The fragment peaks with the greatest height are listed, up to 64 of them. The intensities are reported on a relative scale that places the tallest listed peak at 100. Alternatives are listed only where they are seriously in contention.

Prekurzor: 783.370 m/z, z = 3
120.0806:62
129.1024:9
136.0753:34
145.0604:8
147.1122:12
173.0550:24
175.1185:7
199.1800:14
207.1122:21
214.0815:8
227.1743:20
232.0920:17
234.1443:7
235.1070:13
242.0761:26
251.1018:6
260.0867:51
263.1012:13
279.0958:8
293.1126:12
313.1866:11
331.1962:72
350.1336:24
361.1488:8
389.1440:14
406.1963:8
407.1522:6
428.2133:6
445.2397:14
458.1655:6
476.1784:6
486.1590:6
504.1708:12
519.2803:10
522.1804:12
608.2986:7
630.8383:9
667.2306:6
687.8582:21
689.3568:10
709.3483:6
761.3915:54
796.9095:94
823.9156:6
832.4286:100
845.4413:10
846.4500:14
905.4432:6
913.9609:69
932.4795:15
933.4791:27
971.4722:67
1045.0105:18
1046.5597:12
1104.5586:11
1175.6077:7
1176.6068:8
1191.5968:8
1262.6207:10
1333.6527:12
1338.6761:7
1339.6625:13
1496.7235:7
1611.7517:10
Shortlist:
  DGSFDYAAFNRPQGLTYNPSK (0.99)
Mods: none; Neutral mass: 2347.088 Da
Fragment matches:
120.0806:62 immonium F
129.1024:9 y1-H2O
136.0753:34 immonium Y
145.0604:8 a2
147.1122:12 y1
173.0550:24 b2
175.1185:7 ?
199.1800:14 ?
207.1122:21 internal-SF-CO
214.0815:8 ?
227.1743:20 ?
232.0920:17 a3
234.1443:7 y2
235.1070:13 internal-SF
242.0761:26 b3-H2O
251.1018:6 internal-DY-CO
260.0867:51 b3
263.1012:13 internal-FD
279.0958:8 internal-DY
293.1126:12 ?
313.1866:11 y3-H2O
331.1962:72 y3
350.1336:24 internal-SFD
361.1488:8 ?
389.1440:14 b4-H2O
406.1963:8 ?
407.1522:6 b4
428.2133:6 y4-NH3
445.2397:14 y4
458.1655:6 ?
476.1784:6 ?
486.1590:6 ?
504.1708:12 b5-H2O
519.2803:10 ?
522.1804:12 b5
608.2986:7 y5
630.8383:9 y11 2+
667.2306:6 b6-H2O
687.8582:21 y12 2+
689.3568:10 ?
709.3483:6 y6
761.3915:54 y13 2+
796.9095:94 y14 2+
823.9156:6 y15-NH3 2+
832.4286:100 y15 2+
845.4413:10 ?
846.4500:14 ?
905.4432:6 y16-NH3 2+
913.9609:69 y16 2+
932.4795:15 ?
933.4791:27 ?
971.4722:67 y17 2+
1045.0105:18 y18 2+
1046.5597:12 ?
1104.5586:11 y10
1175.6077:7 ?
1176.6068:8 ?
1191.5968:8 ?
1262.6207:10 ?
1333.6527:12 ?
1338.6761:7 ?
1339.6625:13 ?
1496.7235:7 ?
1611.7517:10 ?
Probable co-eluting peptide: ILYEISGVSENIAR/2 at m/z 782.42, with y1 175.1185, b2 227.1743, b4 519.2803, y6 689.3568, y8 845.4413, y9 932.4795

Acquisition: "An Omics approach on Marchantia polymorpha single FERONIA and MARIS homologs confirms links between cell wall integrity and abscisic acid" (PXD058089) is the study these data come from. The sample was obtained from Marchantia polymorpha. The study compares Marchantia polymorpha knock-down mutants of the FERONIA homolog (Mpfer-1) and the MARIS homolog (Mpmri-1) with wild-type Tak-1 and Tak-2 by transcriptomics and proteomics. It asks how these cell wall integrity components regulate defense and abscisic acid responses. Proteins were digested with trypsin. Instrument and fragmentation method: Q Exactive Plus, HCD.